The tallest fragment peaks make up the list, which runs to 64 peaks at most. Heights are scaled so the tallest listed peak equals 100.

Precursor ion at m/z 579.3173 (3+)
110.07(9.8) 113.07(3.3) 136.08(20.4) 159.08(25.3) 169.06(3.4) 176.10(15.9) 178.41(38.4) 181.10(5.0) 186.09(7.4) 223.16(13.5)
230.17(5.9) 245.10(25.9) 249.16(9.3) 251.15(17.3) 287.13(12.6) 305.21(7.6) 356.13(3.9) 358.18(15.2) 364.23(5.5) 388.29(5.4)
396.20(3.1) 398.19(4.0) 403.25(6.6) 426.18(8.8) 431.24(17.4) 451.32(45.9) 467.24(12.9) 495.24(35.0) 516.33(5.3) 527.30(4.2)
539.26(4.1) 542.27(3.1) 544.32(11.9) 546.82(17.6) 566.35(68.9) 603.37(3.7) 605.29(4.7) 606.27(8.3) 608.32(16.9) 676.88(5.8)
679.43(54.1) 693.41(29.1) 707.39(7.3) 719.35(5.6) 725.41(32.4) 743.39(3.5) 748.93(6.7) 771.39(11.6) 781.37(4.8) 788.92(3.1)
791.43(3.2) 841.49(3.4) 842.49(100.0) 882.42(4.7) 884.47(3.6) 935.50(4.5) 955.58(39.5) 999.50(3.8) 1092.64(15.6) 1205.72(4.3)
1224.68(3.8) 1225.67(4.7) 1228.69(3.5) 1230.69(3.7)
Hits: {"TGQPM[Oxidation]IHIYLDK[TMTpro]": 0.99}
Theoretical neutral mass: 1734.9299 Da
Protein's organism: Homo sapiens
Neutral mass: 1734.930 Da
Peak annotations:
110.07(9.8)(Imm-H) 113.07(3.3)(unknown) 136.08(20.4)(Imm-Y) 159.08(25.3)(b2) 169.06(3.4)(unknown) 176.10(15.9)(unknown) 178.41(38.4)(unknown) 181.10(5.0)(unknown) 186.09(7.4)(GQ internal) 223.16(13.5)(IH-CO internal)
230.17(5.9)(unknown) 245.10(25.9)(PM[Oxidation] internal) 249.16(9.3)(unknown) 251.15(17.3)(IH internal) 287.13(12.6)(b3) 305.21(7.6)(tag ion) 356.13(3.9)(unknown) 358.18(15.2)(PM[Oxidation]I internal) 364.23(5.5)(IHI internal) 388.29(5.4)(unknown)
396.20(3.1)(unknown) 398.19(4.0)(M[Oxidation]IH internal) 403.25(6.6)(unknown) 426.18(8.8)(unknown) 431.24(17.4)(unknown) 451.32(45.9)(y1) 467.24(12.9)(unknown) 495.24(35.0)(PM[Oxidation]IH internal) 516.33(5.3)(unknown) 527.30(4.2)(IHIY internal)
539.26(4.1)(unknown) 542.27(3.1)(unknown) 544.32(11.9)(unknown) 546.82(17.6)(y6²⁺) 566.35(68.9)(y2) 603.37(3.7)(y7²⁺) 605.29(4.7)(unknown) 606.27(8.3)(unknown) 608.32(16.9)(PM[Oxidation]IHI internal) 676.88(5.8)(y8²⁺)
679.43(54.1)(y3) 693.41(29.1)(y9-CH4SO²⁺) 707.39(7.3)(unknown) 719.35(5.6)(unknown) 725.41(32.4)(y9²⁺) 743.39(3.5)(unknown) 748.93(6.7)(unknown) 771.39(11.6)(PM[Oxidation]IHIY internal) 781.37(4.8)(b7) 788.92(3.1)(unknown)
791.43(3.2)(unknown) 841.49(3.4)(unknown) 842.49(100.0)(y4) 882.42(4.7)(unknown) 884.47(3.6)(unknown) 935.50(4.5)(unknown) 955.58(39.5)(y5) 999.50(3.8)(unknown) 1092.64(15.6)(y6) 1205.72(4.3)(y7)
1224.68(3.8)(unknown) 1225.67(4.7)(unknown) 1228.69(3.5)(unknown) 1230.69(3.7)(unknown)

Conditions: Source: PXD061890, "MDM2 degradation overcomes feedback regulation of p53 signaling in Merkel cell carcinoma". Species of origin: Homo sapiens. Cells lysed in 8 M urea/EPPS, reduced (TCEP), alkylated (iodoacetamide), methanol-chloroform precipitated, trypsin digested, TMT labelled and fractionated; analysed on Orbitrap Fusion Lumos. The protease here was trypsin. Fragmentation: HCD; instrument: Orbitrap Fusion Lumos.